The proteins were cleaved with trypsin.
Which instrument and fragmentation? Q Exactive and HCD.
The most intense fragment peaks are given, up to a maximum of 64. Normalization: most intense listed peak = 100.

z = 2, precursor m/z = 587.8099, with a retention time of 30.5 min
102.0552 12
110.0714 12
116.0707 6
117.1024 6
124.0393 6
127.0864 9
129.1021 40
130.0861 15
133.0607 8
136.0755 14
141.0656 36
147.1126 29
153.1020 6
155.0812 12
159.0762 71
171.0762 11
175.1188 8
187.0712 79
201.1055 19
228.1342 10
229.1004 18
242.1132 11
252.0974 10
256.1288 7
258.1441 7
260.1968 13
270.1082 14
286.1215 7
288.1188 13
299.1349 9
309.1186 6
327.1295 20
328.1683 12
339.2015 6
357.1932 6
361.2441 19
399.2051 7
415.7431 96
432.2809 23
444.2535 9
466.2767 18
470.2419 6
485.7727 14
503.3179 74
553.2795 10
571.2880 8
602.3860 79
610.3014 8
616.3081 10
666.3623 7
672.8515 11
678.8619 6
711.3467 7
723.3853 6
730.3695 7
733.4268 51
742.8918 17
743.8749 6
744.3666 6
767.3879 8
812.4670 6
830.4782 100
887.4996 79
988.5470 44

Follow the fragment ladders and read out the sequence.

In neutral form, the 2+ precursor at m/z 587.8099 has a mass of 1173.605 Da.

Starting from water plus a proton (19.018), the y series reads from the C-terminus:
y1 147.1126: +128.0948 = K
y2 260.1968: +113.0842 = L/I
y3 361.2441: +101.0473 = T
y4 432.2809: +71.0368 = A
y5 503.3179: +71.0370 = A
y6 602.3860: +99.0681 = V
y7 733.4268: +131.0408 = M
y8 830.4782: +97.0514 = P
y9 887.4996: +57.0214 = G
y10 988.5470: +101.0474 = T
MH+ minus the last y ion: 186.07 = a gap consistent with W, or A + D, or E + G

For the b series, read from the N-terminus and start from a proton (1.007):
b? 187.0712: +186.0639 = a gap consistent with W, or A + D, or E + G
b? 288.1188: +101.0476 = T

Putting the steps together: {186.0639}TGPMVAATLK. This is not a full sequence. Leu and Ile weigh the same, so both are written L.

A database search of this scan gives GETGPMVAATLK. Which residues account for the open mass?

186.0639 Da is GE, whose residues add up to 186.064.
Total: 1173.606 Da calculated, 1173.605 Da from the precursor.

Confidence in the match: 99%
Assignments: imm. E = 102.0552; internal GP-CO = 127.0864; y1-H2O = 129.1021; y1-NH3 = 130.0861; y1 = 147.1126; internal GP = 155.0812; a2 = 159.0762; b2 = 187.0712; internal PM-CO = 201.1055; internal PM = 229.1004; internal TGP = 256.1288; y2 = 260.1968; b3-H2O = 270.1082; internal GPM = 286.1215; b3 = 288.1188; b4-H2O = 327.1295; internal PMV = 328.1683; y3 = 361.2441; internal PMVA = 399.2051; y8++ = 415.7431; y4 = 432.2809; y9++ = 444.2535; internal PMVAA = 470.2419; y10-H2O++ = 485.7727; y5 = 503.3179; internal PMVAAT = 571.2880; y6 = 602.3860; y7 = 733.4268; y8-H2O = 812.4670; y8 = 830.4782; y9 = 887.4996; y10 = 988.5470